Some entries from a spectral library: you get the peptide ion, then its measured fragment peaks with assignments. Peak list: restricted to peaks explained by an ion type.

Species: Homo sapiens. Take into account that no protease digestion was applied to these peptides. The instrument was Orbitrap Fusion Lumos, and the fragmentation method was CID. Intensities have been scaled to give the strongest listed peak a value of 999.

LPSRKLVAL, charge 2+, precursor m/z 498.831
883.571  47 (y8), 865.564  43 (b8), 794.526  380 (b7), 786.520  146 (y7), 699.490  40 (y6), 695.457  206 (b6), 681.441  94 (internal-PSRKLV), 582.373  103 (b5),
442.290  921 (y8++), 433.284  999 (b8++), 424.279  123 (b8-H2O++), 397.765  394 (b7++), 388.761  34 (b7-H2O++), 384.757  91 (y7-H2O++), 339.226  37 (b6-H2O++), 211.144  34 (b2),
203.139  144 (y2), 183.149  71 (a2)
Confidence in the match: 0.99

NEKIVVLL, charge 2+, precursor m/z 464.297
796.493  999 (b7), 779.465  40 (b7-NH3), 684.502  218 (y6), 683.408  958 (b6), 666.382  53 (b6-NH3), 584.340  276 (b5), 556.406  31 (y5), 485.272  74 (b4),
443.323  43 (y4), 398.750  851 (b7++), 390.236  58 (b7-NH3++), 372.187  34 (b3), 344.254  139 (y3), 342.208  47 (b6++), 245.186  410 (y2), 244.093  80 (b2),
226.082  57 (b2-H2O), 216.098  19 (a2), 213.160  82 (internal-IV), 185.164  29 (internal-IV-CO)
Confidence in the match: 0.99

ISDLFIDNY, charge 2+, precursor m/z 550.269
918.455  36 (b8), 804.413  37 (b7), 689.387  999 (b6), 671.374  29 (b6-H2O), 671.302  78 (y5), 576.302  232 (b5), 524.236  224 (y4), 506.227  26 (y4-H2O),
429.234  55 (b4), 411.151  873 (y3), 401.239  12 (a4), 394.123  41 (y3-NH3), 393.140  54 (y3-H2O), 296.124  14 (y2), 230.077  55 (internal-DN)
Confidence in the match: 0.99